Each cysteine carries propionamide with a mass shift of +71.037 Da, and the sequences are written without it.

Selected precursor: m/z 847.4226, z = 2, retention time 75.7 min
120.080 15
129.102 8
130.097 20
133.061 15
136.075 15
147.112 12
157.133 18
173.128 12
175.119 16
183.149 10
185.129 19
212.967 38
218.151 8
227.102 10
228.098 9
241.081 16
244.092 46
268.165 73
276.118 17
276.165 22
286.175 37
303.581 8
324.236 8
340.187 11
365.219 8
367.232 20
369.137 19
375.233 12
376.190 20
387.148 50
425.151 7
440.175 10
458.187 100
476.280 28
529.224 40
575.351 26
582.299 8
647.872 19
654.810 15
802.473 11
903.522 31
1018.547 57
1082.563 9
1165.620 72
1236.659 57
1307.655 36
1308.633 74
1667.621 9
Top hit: [Acetyl]-TDQAAFDTNIVTVTR, high
PTMs: acetylation on the N-terminus
Calculated mass: 1692.8319 Da
Precursor error: -0.7 ppm
Intensity explained: 52%
Backbone bonds with an ion: 11 of 14
Residues the ladder does not order: T1-Q3, N9-I10
Assigned peaks: 120.080 is imm F, 175.119 is y(1), 241.081 is b(2)-H2O, 244.092 is internal-DQ, 276.165 is y(2), 369.137 is b(3)-H2O, 375.233 is y(3), 387.148 is b(3), 440.175 is b(4)-H2O, 458.187 is b(4), 476.280 is y(4), 529.224 is b(5), 575.351 is y(5), 802.473 is y(7), 903.522 is y(8), 1018.547 is y(9), 1165.620 is y(10), 1236.659 is y(11)

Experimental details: Taxon: Bos taurus. The sample: strain: German Holstein; material: kidney cortex and medulla; medium: total mixed ration, 15% crude protein. Protease for the digest: trypsin. What were the spectra measured on? Q Exactive HF.